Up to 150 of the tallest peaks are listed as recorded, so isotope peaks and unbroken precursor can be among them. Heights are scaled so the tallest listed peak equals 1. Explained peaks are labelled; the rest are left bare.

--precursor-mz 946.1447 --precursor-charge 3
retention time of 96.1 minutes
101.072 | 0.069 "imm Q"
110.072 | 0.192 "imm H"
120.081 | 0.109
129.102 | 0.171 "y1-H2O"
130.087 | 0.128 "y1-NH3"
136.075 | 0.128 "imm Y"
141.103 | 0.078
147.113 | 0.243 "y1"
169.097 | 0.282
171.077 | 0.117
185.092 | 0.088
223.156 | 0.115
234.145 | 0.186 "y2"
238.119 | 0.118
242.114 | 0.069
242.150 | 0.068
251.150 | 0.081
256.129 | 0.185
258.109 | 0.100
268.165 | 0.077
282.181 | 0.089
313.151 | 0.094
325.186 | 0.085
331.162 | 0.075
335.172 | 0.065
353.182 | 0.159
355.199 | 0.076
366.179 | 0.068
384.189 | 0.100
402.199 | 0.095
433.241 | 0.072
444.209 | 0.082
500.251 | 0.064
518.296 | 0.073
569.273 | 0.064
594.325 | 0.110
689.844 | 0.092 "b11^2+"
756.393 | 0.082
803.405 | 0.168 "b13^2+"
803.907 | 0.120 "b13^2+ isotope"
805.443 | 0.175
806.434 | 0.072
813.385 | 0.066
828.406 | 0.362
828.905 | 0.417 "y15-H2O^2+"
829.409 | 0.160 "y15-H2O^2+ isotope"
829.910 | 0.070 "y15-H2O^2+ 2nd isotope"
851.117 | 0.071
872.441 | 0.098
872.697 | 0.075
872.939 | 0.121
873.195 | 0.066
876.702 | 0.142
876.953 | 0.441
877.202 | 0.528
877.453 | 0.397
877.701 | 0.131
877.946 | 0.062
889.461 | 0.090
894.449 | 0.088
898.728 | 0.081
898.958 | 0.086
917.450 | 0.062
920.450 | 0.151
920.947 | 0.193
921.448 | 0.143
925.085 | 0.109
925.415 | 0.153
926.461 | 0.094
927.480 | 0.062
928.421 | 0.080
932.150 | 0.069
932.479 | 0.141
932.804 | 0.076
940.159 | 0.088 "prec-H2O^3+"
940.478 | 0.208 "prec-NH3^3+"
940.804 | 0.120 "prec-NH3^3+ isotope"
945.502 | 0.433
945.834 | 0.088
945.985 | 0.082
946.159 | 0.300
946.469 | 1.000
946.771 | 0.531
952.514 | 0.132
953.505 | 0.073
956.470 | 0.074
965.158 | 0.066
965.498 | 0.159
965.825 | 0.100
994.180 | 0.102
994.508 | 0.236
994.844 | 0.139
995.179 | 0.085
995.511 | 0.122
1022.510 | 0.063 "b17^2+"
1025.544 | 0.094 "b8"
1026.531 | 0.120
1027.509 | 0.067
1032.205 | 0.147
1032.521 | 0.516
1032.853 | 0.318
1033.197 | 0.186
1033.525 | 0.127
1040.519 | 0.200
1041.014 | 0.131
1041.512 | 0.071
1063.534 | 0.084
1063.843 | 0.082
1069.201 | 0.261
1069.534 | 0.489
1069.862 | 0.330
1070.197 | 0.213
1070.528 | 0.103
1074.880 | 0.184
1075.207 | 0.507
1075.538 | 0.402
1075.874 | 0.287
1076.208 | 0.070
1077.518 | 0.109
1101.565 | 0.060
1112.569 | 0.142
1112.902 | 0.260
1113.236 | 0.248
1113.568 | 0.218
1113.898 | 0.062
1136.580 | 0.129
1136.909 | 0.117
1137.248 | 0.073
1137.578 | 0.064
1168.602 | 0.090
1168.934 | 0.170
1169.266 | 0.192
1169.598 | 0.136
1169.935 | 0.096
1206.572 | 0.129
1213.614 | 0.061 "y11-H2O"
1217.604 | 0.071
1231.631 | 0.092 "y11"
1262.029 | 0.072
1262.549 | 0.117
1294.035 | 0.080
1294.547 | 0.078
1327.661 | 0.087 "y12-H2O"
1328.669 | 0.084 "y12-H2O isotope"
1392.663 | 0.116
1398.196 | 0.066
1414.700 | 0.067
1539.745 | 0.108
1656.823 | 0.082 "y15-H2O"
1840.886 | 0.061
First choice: RIPVMYQHHTDLNPIEVAIDEMSK (0.90)
Theoretical neutral mass: 2835.4048 Da | Matched intensity: 14% | Bond coverage: 6 of 23 | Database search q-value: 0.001 | Species: Mus musculus | Neutral mass: 2835.412 Da | Residues the ladder does not order: R1-H8, H9-D11, L12-N13, P14-V17, A18-M22

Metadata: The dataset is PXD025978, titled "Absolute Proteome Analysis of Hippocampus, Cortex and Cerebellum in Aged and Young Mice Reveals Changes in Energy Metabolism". The sample was prepared from Mus musculus. Label-free total protein approach proteomics comparing young (1 month) and aged (22 month) mouse brains. Hippocampus, frontal cortex and cerebellum from five animals per age group were analysed to assess age-related changes in energy metabolism and neurotransmission proteins. Brain regions lysed in SDS; MED FASP digestion with LysC then trypsin without cysteine alkylation; LC-MS/MS on Q Exactive HF; MaxQuant analysis with total protein approach quantification. The sample: strain: C57BL/10J; extract: SDS lysate, MED FASP LysC and trypsin digest. Digestion: trypsin. The instrument in this experiment was Q Exactive HF; ions were fragmented by HCD.